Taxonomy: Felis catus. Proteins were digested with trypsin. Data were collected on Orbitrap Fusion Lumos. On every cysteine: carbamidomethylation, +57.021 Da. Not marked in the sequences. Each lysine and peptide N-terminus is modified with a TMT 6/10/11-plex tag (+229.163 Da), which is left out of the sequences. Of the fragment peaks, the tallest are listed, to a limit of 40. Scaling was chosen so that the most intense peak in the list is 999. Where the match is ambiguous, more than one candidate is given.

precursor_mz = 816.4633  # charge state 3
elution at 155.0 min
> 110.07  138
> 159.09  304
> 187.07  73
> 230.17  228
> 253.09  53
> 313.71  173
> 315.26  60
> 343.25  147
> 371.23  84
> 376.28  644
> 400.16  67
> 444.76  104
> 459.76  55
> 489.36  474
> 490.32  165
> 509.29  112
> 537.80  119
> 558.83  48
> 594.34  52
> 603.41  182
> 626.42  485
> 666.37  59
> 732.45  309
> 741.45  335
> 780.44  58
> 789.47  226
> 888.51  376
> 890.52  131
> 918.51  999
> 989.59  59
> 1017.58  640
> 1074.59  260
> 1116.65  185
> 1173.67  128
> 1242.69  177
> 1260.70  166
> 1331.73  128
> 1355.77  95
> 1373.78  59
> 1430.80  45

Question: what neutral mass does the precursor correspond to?
With 1.00728 as the proton mass, (m/z − 1.00728) × 3 = 2446.368 Da.

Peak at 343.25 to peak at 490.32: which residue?
gap=147.07; residue=phenylalanine (F); residue mass=147.07

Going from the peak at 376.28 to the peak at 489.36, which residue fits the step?
Taking the difference yields 113.08, in agreement with leucine or isoleucine (L/I), residue mass 113.08.

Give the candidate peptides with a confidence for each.
LFLEGEVVGSLWFDHIK
Posterior probability: 99%

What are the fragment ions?
110.07 [immonium H]; 159.09 [immonium W]; 187.07 [int EG]; 230.17 [whole tag]; 253.09 [int DH]; 313.71 [y3^2+]; 315.26 [a1]; 343.25 [b1]; 371.23 [y4^2+]; 376.28 [y1]; 400.16 [int FDH]; 444.76 [y5^2+]; 489.36 [y2]; 490.32 [b2]; 537.80 [y6^2+]; 594.34 [y7^2+]; 603.41 [b3]; 626.42 [y3]; 666.37 [y9^2+]; 732.45 [b4]; 741.45 [y4]; 789.47 [b5]; 888.51 [y5]; 890.52 [a6]; 918.51 [b6]; 989.59 [a7]; 1017.58 [b7]; 1074.59 [y6]; 1116.65 [b8]; 1173.67 [b9]; 1242.69 [b10-18]; 1260.70 [b10]; 1331.73 [y9]; 1355.77 [b11-18]; 1373.78 [b11]; 1430.80 [y10]

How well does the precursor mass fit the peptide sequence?
Theory gives m/z 816.4628; the error is then +0.6 ppm.

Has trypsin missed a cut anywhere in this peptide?
None present.

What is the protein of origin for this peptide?
Sulfotransferase (LOC101091113, A0ABI7XJ22), residues 170 to 186.